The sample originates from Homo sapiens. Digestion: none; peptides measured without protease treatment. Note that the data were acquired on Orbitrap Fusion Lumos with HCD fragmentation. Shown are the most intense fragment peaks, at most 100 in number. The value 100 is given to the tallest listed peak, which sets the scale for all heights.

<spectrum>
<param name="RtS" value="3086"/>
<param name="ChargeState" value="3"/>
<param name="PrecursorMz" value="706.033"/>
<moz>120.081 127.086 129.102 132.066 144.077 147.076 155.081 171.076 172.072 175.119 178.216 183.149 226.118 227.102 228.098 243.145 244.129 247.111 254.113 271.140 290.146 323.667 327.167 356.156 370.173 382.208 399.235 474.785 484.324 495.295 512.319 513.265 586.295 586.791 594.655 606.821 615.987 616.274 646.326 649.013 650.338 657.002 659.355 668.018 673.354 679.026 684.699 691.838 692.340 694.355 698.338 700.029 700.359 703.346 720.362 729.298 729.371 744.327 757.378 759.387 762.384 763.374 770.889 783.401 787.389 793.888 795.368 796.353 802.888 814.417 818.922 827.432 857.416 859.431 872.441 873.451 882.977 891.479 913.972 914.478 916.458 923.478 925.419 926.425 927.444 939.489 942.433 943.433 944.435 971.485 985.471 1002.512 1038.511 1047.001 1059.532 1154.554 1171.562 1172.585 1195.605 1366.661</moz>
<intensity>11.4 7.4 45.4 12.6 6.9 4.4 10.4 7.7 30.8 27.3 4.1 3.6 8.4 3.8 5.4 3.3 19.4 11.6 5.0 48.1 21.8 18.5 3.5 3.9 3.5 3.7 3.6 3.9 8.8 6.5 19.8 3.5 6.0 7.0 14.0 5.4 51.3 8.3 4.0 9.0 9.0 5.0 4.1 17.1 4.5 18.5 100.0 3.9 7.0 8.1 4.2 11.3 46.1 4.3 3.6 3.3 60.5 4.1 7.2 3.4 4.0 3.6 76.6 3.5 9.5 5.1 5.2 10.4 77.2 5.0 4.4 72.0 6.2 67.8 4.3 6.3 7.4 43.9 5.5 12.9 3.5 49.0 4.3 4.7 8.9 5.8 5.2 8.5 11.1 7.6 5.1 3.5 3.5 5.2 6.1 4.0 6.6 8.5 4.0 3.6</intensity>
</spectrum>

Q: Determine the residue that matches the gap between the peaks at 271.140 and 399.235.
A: Observed difference: 128.095. Matching residue: lysine (K). Residue mass: 128.095.

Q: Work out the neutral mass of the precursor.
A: 2115.077 Da, where the mass equals 3 times (m/z − 1.00728).

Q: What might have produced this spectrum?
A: NGVKIM[Oxidation]GTSPLQIDRAEDR
Confidence: secure

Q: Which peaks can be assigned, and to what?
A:
- 144.077: a2
- 172.072: b2
- 175.119: y1
- 243.145: a3
- 254.113: b3-NH3
- 271.140: b3
- 290.146: y2
- 323.667: y5++
- 382.208: b4-NH3
- 399.235: b4
- 484.324: a5
- 495.295: b5-NH3
- 512.319: b5
- 606.821: y10++
- 615.987: y16+++
- 646.326: y5
- 649.013: y17+++
- 650.338: y11++
- 659.355: b6
- 668.018: y18+++
- 684.699: prec-CH4SO+++
- 692.340: y12-NH3++
- 700.029: prec-H2O+++
- 700.359: prec-NH3+++
- 720.362: y13-H2O++
- 729.371: y13++
- 744.327: y6-NH3
- 770.889: y14-CH4SO++
- 793.888: y14-H2O++
- 802.888: y14++
- 827.432: y15-CH4SO++
- 857.416: y7-NH3
- 859.431: y15++
- 891.479: y16-CH4SO++
- 913.972: b17++
- 914.478: y16-H2O++
- 923.478: y16++
- 971.485: b18++
- 985.471: y8-NH3
- 1195.605: y10-NH3